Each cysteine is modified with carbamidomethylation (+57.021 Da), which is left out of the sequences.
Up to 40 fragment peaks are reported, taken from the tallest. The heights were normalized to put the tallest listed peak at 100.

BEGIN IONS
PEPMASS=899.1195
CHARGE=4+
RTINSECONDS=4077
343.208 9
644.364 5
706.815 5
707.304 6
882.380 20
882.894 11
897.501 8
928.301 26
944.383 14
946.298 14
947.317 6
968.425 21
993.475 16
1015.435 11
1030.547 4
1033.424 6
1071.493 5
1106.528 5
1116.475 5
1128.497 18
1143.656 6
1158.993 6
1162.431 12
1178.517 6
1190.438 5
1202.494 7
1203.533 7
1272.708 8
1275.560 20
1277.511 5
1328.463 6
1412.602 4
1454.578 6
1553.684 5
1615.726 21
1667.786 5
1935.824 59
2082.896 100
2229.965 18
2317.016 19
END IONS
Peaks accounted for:
ion	m/z
y19	2082.896
y18	1935.824
b9-H2O	928.301
y18²⁺	968.425
y12	1275.560
y16²⁺	882.380
y21	2317.016
y11	1128.497
y20	2229.965
b9	946.298
a11	1162.431
y3	343.208
y22²⁺	1202.494
y19-NH3²⁺	1033.424
y21²⁺	1158.993
y13²⁺	706.815
b11	1190.438
y10	1071.493
y13	1412.602
Peptide call: EGMM(ox)DHGGDPFSSFFGDFGFHFGGDGQQQDAPR 0.55; or EGM(ox)MDHGGDPFSSFFGDFGFHFGGDGQQQDAPR 0.35
Protein match: DnaJ homolog shv (shv, Q9VPQ2) | Organism: Drosophila melanogaster

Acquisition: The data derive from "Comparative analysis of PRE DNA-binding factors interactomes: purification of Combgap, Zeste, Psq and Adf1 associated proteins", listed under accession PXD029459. This sample is of Drosophila melanogaster origin. Sample details: strain: S2 cells; material: nuclear extract; extract: immunoprecipitation eluate. Digestion protease: trypsin. Data acquired on Orbitrap Fusion Lumos.